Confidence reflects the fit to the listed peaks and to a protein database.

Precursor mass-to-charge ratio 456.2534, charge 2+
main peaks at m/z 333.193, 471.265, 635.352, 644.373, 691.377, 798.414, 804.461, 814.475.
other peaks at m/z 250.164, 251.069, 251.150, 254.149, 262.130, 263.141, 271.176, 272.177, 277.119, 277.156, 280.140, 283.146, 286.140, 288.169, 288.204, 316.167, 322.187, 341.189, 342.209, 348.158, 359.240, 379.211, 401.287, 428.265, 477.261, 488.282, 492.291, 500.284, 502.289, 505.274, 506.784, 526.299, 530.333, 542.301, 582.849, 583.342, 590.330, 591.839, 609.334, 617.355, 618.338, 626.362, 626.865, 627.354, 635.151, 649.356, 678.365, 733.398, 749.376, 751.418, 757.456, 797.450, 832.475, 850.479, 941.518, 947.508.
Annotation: 288.20 = y2, 359.24 = y3, 488.28 = y4, 635.35 = y5, 798.41 = y6, 277.16 = b2, 271.18 = y2-NH3, 348.16 = FEA internal
Candidate: LYFEAIR, probability 0.98
Elemental formula: C44H66N10O11
Monoisotopic mass: 910.4913 Da
Precursor error: +1.1 ppm
Explained intensity: 31%
Bonds covered: 5 of 6
Observed mass: 910.492 Da
Order not fixed by the main ion series: I6-R7
Probably mixed in: ADVAAHITGTVWK (3+), giving 286.14 = b3, 333.19 = y2, 590.33 = y5, 691.38 = y6, 804.46 = y7, 941.52 = y8

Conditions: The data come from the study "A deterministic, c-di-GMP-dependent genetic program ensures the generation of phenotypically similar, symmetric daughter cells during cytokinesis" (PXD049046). The sample was sourced from Myxococcus xanthus. Recorded for this sample: material: cells; treatment: biotin 100 µM and cephalexin 35 µg/ml; time: 4 h; medium: 1% CTT liquid medium; extract: streptavidin enrichment of biotinylated proteins, on-bead tryptic digest. The enzyme used for digestion was trypsin. Peptides were fragmented with HCD and the spectra were recorded on Orbitrap Exploris 480.